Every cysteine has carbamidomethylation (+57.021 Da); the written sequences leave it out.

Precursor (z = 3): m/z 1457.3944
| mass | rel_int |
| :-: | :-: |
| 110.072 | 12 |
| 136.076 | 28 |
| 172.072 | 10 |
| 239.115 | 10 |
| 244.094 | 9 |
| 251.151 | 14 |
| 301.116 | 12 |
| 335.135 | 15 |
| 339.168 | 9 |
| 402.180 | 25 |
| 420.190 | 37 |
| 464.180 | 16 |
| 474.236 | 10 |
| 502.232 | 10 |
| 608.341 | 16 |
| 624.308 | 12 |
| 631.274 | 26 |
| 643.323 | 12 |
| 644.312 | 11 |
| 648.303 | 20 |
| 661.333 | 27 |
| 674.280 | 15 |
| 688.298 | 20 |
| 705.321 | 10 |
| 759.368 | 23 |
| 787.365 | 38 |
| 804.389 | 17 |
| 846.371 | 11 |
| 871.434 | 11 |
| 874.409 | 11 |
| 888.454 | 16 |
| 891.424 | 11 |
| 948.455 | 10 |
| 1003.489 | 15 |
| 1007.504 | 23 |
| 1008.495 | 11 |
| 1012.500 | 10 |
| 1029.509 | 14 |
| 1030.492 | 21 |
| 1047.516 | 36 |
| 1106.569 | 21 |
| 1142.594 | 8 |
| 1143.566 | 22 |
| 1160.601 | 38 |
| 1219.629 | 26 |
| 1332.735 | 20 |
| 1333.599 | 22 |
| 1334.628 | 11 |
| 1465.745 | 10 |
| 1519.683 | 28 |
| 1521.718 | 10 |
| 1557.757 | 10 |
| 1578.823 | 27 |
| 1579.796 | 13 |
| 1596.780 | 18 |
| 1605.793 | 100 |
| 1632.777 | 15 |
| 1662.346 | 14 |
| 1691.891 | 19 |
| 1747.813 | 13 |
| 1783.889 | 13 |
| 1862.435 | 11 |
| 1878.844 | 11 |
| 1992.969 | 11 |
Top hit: LAYGNEGVSGVIPPNSVLHFDVLLMDIWNSEDQVQIHTY
Certainty: 90%
Lower-ranked matches: none in contention
Chemical formula: C198H297N49O61S
Theoretical neutral mass: 4369.1365 Da
Precursor mass error: +5.7 ppm
Matched intensity: 73%
Cleavages seen: 16 of 38
From protein: Peptidyl-prolyl cis-trans isomerase FKBP9 (FKBP9, O95302)
Protein positions: 115-153
Protein's organism: Homo sapiens
Measured neutral mass: 4369.161 Da
Order not shown by the fragments: L1-E6, P13-L24, N29-E31, Q33-V34, Q35-I36, H37-Y39
Fragment assignments:
110.072 → imm. H
136.076 → imm. Y
172.072 → int GN
239.115 → int HT
244.094 → int NE
251.151 → int LH
301.116 → int GNE
335.135 → int YGN
402.180 → y3-H2O
420.190 → y3
464.180 → int YGNE
502.232 → b5-NH3
608.341 → int PPNSVL
631.274 → b6-NH3
643.323 → y5-H2O
644.312 → y5-NH3
648.303 → b6
661.333 → y5
688.298 → b7-NH3
705.321 → b7
787.365 → b8-NH3
804.389 → b8
871.434 → y7-NH3
874.409 → y14²⁺
888.454 → y7
891.424 → b9
948.455 → b10
1003.489 → y8
1029.509 → b11-H2O
1030.492 → b11-NH3
1047.516 → b11
1142.594 → b12-H2O
1143.566 → b12-NH3
1160.601 → b12
1333.599 → y11
1519.683 → y12
1596.780 → y27-H2O²⁺
1605.793 → y27²⁺
1632.777 → y13
1662.346 → y28²⁺
1747.813 → y14
1783.889 → y31²⁺
1878.844 → y15

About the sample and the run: Organism of origin: Homo sapiens. Fragmentation was done with HCD.